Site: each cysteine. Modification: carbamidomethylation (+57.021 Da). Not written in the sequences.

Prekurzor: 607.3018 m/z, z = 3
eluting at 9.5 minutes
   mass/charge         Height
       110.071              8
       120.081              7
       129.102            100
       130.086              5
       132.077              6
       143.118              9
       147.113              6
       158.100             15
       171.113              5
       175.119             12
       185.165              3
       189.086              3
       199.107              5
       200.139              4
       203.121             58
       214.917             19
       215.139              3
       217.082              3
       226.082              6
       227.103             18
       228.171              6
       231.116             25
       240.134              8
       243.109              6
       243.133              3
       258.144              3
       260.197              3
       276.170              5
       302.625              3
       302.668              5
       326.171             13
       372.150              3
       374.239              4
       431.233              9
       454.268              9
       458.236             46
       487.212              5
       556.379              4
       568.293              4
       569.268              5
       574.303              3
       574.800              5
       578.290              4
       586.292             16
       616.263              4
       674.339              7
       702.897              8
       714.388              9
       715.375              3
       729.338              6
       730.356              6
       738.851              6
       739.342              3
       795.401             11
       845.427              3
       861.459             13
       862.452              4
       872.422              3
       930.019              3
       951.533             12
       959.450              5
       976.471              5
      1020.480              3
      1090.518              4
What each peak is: 175.119 -> y1+ +R | 458.236 -> y4+ +PGE | 586.292 -> y5+ +Q | 714.388 -> y6+ +K | 861.459 -> y7+ +F | 431.233 -> y7++ | 976.471 -> y8+ +N(deam) | 1090.518 -> y9+ +N | 674.339 -> y11++ +KE | 738.851 -> y12++ +E | 795.401 -> y13++ +I | 231.116 -> b2+ +MV | 959.450 -> b8+ | 730.356 -> b12++ | 568.293 -> y5-H2O+ | 569.268 -> y5-NH3+ | 203.121 -> a2+ | 215.139 -> int IE-CO | 240.134 -> int EK-H2O | 243.133 -> int IE | 258.144 -> int EK | 276.170 -> int FK | 487.212 -> int KENN(deam) | 120.081 -> immonium F
Matches:
  MVIEKENN(deam)FKQPGER	very likely
Mods: deamidation on N8
Molecular formula: C78H126N22O26S
Calculated monoisotopic mass: 1818.8934 Da
Mass error: -5.4 ppm
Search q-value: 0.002
Protein's organism: Brachypodium distachyon
Precursor neutral mass: 1818.884 Da

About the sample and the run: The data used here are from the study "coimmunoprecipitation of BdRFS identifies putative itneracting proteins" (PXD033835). The sample originates from Brachypodium distachyon. Co-IP eluates run briefly on 12.5% SDS-PAGE, excised as single band, reduced, alkylated, in-gel trypsin digested; nanoLC on C18 PepMap 25 cm, 30 min gradient; Q Exactive HF-X top-15 DDA with HCD. Experimental condition: material: leaf; health: healthy; extract: co-immunoprecipitation eluate, in-gel trypsin digest. The enzyme used for digestion was trypsin. MS/MS fragmentation: HCD.